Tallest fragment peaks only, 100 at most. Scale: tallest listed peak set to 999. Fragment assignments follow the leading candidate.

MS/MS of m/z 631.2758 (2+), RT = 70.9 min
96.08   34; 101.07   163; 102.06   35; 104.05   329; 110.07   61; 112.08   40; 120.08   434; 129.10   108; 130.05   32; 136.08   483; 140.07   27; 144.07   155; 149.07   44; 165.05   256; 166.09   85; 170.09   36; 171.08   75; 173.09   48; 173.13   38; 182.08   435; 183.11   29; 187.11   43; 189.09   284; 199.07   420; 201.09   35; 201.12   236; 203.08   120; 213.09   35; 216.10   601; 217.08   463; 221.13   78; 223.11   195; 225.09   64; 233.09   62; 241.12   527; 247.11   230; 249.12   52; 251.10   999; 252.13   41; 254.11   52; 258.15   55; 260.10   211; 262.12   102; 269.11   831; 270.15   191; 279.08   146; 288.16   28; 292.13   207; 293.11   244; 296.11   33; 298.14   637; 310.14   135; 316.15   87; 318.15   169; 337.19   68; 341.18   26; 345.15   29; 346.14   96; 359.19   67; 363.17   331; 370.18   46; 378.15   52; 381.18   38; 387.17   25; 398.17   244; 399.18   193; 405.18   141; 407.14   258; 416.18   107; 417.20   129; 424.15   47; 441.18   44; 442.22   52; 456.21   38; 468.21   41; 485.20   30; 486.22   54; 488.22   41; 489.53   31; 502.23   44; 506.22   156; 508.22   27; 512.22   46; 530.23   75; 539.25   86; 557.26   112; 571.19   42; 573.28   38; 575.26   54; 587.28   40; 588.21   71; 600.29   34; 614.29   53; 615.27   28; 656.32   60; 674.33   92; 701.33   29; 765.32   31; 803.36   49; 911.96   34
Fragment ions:
ion	m/z
imm Q	101.07
imm M	104.05
imm Y	136.08
y1	182.08
a2	189.09
b2-H2O	199.07
b2	217.08
internal SAV	258.15
a3	288.16
y2-H2O	292.13
y2-NH3	293.11
b3-H2O	298.14
y2	310.14
b3	316.15
internal AVM(+15.99)	318.15
internal VTSA	359.19
internal VM(+15.99)M	378.15
b4-H2O	399.18
internal SAVM(+15.99)	405.18
internal M(+15.99)MQ	407.14
b4	417.20
y3-NH3	424.15
y3	441.18
b5-H2O	486.22
b6-H2O	557.26
y4-NH3	571.19
b6	575.26
y4	588.21
b7-H2O	656.32
b7	674.33
b8-H2O	803.36
Putative peptide: DTVTSAVM(+15.99)MQY, confident
Matched intensity: 40%
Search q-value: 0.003
Precursor neutral mass: 1260.537 Da
Stretches of unproven order: D1-T2, S5-A6

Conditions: Sample organism: Homo sapiens. Experimental condition: extract: MHC class I immunoprecipitated peptides. Was there a digestion step? No, the peptides were measured without protease treatment. Spectra from orbitrap.